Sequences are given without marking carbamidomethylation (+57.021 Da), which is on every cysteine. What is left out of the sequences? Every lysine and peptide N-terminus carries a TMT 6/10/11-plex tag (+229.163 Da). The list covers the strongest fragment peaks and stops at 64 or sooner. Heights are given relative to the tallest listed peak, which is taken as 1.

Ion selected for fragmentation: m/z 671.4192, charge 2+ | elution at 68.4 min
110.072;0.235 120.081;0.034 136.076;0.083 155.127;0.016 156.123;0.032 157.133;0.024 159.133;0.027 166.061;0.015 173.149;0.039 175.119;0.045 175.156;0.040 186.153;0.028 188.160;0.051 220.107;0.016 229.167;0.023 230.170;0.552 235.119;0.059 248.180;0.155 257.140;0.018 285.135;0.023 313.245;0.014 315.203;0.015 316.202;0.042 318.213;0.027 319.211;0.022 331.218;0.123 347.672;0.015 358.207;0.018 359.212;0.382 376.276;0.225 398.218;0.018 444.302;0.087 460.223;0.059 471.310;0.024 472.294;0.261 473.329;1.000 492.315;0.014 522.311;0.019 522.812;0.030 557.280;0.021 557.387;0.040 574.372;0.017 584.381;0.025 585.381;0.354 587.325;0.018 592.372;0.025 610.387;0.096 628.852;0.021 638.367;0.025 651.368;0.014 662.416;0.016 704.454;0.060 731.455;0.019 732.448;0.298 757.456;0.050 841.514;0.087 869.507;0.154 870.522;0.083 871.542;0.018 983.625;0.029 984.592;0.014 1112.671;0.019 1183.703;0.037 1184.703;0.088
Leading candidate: EILFHPK, very strong, 98%
PTMs: only the fixed ones; Molecular formula: C59[13C]8H106N12[15N]2O14; Calculated mass: 1340.8222 Da; Mass error: +1.2 ppm; Share of listed intensity explained: 77%; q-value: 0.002; From protein: Complement factor B (CFB, P81187); Species: Bos taurus; Residues the ladder does not order: none
Peaks accounted for: y2 473.329, whole tag 230.170, b1 359.212, b3 585.381, b4 732.448, b2 472.294, imm H 110.072, y1 376.276, b5 869.507, a1 331.218, y3 610.387, a5 841.514, a2 444.302, a4 704.454, internal-HP 235.119, y4 757.456, a3 557.387, imm F 120.081, y6 983.625, y3-H2O 592.372, internal-FH 285.135, internal-FH-CO 257.140, internal-LFH 398.218, prec-H2O++ 662.416, y6++ 492.315

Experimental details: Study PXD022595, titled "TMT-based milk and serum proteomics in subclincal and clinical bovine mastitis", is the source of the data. Sample organism: Bos taurus. Naturally occurring bovine mastitis was studied by quantifying milk and serum proteome changes in healthy cows, cows with subclinical mastitis and cows with clinical mastitis. Samples from individual cows were TMT sixplex labelled together with a pooled internal standard and analysed by shotgun LC-MS/MS; these runs are the serum sets. Recorded for this sample: material: serum. Enzymatic digestion was performed using trypsin. Run on Q Exactive.